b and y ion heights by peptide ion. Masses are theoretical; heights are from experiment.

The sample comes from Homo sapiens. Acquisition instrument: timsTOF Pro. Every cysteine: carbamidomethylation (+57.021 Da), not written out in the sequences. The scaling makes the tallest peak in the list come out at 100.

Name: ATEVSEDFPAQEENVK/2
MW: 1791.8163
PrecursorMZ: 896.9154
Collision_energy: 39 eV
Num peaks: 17
302.135 75 b3
360.224 47 y3
401.203 54 b4
488.235 27 b5
489.267 12 y4
617.278 51 b6
618.309 32 y5
732.305 47 b7
746.368 49 y6
817.405 49 y7
879.373 35 b8
914.458 100 y8
1061.526 72 y9
1176.553 24 y10
1305.596 29 y11
1392.628 11 y12
1491.696 12 y13

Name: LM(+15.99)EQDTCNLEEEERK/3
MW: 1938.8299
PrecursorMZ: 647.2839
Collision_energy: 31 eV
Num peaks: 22
261.127 74 b2
390.169 59 b3
432.257 38 y3
466.738 41 y7²⁺
518.228 39 b4
561.299 42 y4
633.255 42 b5
654.298 25 y10²⁺
690.342 100 y5
711.812 43 y11²⁺
734.303 50 b6
775.841 49 y12²⁺
819.384 70 y6
840.362 52 y13²⁺
894.333 28 b7
913.880 69 y14²⁺
932.468 36 y7
1046.511 32 y8
1206.542 19 y9
1250.503 36 b10
1307.590 9 y10
1550.675 29 y12

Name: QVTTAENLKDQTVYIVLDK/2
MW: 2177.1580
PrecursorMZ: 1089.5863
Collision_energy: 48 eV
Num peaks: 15
262.140 39 y2
329.182 87 b3
375.224 100 y3
430.230 53 b4
474.292 51 y4
501.267 71 b5
587.376 89 y5
630.309 11 b6
744.352 26 b7
750.440 25 y6
857.436 67 b8
950.556 27 y8
1078.614 47 y9
1100.558 39 b10
1193.641 48 y10

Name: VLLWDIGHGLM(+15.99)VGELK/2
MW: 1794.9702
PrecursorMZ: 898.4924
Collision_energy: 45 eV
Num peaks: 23
213.160 100 b2
260.197 47 y2
326.244 34 b3
389.239 30 y3
446.261 88 y4
512.323 38 b4
545.329 50 y5
627.350 61 b5
692.365 60 y6
740.434 48 b6
797.456 46 b7
805.449 31 y7
862.470 50 y8
934.515 8 b8
991.536 15 b9
999.529 28 y9
1056.551 20 y10
1104.620 30 b10
1169.635 15 y11
1284.662 30 y12
1407.745 9 b13
1470.741 8 y13
1536.788 25 b14

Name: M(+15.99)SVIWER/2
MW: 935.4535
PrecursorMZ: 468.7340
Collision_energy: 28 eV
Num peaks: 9
235.075 37 b2
304.162 28 y2
334.143 29 b3
447.227 27 b4
490.241 85 y3
603.325 100 y4
702.393 59 y5
762.349 8 b6
789.425 45 y6

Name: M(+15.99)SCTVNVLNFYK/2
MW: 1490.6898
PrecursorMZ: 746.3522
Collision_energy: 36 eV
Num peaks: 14
235.075 57 b2
395.105 68 b3
457.245 20 y3
496.153 13 b4
571.287 43 y4
684.372 63 y5
709.264 23 b6
783.440 100 y6
808.333 48 b7
897.483 96 y7
921.417 47 b8
996.551 12 y8
1097.599 80 y9
1257.630 19 y10

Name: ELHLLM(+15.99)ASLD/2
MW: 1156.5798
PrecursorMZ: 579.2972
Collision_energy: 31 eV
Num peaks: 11
243.134 44 b2
247.129 53 y2
334.161 53 y3
380.193 55 b3
493.277 100 b4
552.233 22 y5
606.361 61 b5
753.396 58 b6
824.433 36 b7
911.466 46 b8
915.460 28 y8

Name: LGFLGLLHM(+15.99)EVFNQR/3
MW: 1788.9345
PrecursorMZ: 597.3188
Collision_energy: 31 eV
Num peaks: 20
318.181 45 b3
417.220 35 y3
431.265 17 b4
488.287 37 b5
538.751 55 y8²⁺
564.289 100 y4
564.299 30 b10²⁺
595.293 40 y9²⁺
613.834 21 b11²⁺
651.835 26 y10²⁺
663.357 6 y5
680.346 78 y11²⁺
736.888 38 y12²⁺
792.400 41 y6
808.419 53 b14²⁺
810.422 33 y13²⁺
838.932 19 y14²⁺
939.435 41 y7
1076.494 9 y8
1127.592 24 b10